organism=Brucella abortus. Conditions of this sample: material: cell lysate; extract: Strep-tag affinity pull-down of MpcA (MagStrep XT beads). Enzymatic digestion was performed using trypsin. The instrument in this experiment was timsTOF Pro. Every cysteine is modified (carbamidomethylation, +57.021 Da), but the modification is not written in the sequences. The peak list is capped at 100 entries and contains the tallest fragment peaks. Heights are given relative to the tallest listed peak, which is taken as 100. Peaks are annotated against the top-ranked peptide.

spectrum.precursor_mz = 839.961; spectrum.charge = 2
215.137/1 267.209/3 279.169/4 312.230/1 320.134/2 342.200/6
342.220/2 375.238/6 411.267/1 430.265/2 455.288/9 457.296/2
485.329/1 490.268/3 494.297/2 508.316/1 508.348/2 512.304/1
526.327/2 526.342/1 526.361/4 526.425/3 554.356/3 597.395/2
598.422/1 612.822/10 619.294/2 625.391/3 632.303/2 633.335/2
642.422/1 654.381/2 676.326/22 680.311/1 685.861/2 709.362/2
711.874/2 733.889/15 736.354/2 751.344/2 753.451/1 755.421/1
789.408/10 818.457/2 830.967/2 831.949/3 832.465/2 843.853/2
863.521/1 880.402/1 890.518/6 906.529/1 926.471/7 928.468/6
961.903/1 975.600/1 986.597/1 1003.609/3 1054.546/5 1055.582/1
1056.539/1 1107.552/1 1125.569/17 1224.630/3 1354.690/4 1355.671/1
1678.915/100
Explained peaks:
  375.238 y3
  490.268 y4
  619.294 y5
  676.326 y6
  789.408 y7
  926.471 y8
  1054.546 y9
  1125.569 y10
  1224.630 y11
  612.822 y11^2
  733.889 y13^2
  455.288 b4
  554.356 b5
  625.391 b6
  753.451 b7
  890.518 b8
  1003.609 b9
  1107.552 y10-H2O
  526.361 a5
  597.395 a6
  975.600 a9
  830.967 precursor-H2O^2
  1678.915 precursor
Ranked matches:
* LVLEVAQHLGEDTVR (99%)
PTMs: none
Formula: C73H123N21O24
Calculated monoisotopic mass: 1677.9050 Da
Share of listed intensity explained: 73%
Precursor neutral mass: 1677.907 Da